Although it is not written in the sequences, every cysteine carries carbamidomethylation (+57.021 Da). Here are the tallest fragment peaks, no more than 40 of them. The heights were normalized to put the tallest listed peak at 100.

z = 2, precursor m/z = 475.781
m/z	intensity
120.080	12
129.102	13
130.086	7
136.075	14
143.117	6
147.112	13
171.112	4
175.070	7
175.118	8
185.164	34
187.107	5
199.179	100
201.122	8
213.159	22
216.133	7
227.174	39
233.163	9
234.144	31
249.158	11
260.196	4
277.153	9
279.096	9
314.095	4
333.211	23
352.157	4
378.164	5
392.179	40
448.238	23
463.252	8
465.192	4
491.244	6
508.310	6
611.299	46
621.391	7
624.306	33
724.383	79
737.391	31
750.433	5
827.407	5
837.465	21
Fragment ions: y5 (448.238) | y6 (611.299) | y7 (724.383) | y8 (837.465) | b2 (227.174) | y2-H2O (201.122) | a2 (199.179) | internal-SS (175.070) | internal-IY-CO (249.158) | internal-IY (277.153) | Imm-Y (136.075)
Sequence: LLIYAASSL (probable)
Modifications: none
Calculated mass: 949.5484 Da
Bonds covered: 4 of 8
Peptide ends: one end was not made by the enzyme

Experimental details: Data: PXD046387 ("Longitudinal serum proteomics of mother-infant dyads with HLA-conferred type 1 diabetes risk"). The analysed material came from Homo sapiens. The sample: material: cord blood serum; clinical group: HLA-conferred type 1 diabetes risk; time: birth. The protein sample was treated with trypsin for digestion. The fragmentation method was HCD, and the measurements were made on Q Exactive HF.